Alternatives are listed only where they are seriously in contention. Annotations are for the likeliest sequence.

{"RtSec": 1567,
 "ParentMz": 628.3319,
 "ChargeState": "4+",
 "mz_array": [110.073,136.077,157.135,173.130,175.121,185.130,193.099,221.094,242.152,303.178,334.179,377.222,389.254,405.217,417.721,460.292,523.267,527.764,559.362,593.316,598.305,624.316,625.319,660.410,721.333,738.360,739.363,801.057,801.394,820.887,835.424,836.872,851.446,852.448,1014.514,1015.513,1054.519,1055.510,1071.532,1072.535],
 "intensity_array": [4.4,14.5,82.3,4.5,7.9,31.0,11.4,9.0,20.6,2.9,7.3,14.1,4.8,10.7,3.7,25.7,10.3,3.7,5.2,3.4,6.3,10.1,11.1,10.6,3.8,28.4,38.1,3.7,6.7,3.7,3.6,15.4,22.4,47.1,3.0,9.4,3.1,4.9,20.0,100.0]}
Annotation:
y1 175.121
y2 303.178
y4 523.267
y5 624.316
y6 738.360
y7 851.446
y8 1014.514
y9 1071.532
y6-NH3 721.333
immonium Y 136.077
Candidates, best first:
1. TQ[Deamidated]QLTPEIKSKAIGYLNTGYQR (40%)
2. TQQ[Deamidated]LTPEIKSKAIGYLNTGYQR (25%)
3. TQQLTPEIKSKAIGYLNTGYQR isolated at M+1 (25%)
Neutral mass: 2509.298 Da

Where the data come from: Sample species: Homo sapiens. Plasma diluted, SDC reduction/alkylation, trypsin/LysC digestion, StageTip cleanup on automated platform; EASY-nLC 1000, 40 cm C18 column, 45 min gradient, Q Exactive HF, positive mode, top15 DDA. Experimental condition: material: blood plasma; clinical group: obesity; extract: undepleted plasma digest. Note that fragmentation was by HCD.